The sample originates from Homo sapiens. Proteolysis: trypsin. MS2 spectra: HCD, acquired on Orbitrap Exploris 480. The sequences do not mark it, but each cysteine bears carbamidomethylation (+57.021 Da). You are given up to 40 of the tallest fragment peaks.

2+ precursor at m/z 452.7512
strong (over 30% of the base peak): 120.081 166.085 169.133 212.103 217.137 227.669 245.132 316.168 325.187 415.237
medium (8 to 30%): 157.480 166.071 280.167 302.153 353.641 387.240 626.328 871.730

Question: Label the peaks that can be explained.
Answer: 166.085 is y1 +F; 245.132 is b2 +LM; 316.168 is b3 +A; 415.237 is b4 +V; 626.328 is b6 +PN; 217.137 is a2; 387.240 is a4; 212.103 is int PN; 302.153 is int MAV; 325.187 is int PNL; 120.081 is immonium F

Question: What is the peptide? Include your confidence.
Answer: LMAVPNLF [near certain]

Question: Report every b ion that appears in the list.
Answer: b2, b3, b4 and b6.

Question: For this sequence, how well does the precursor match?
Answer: Against the calculated m/z of 452.7517, the error is -1.1 ppm.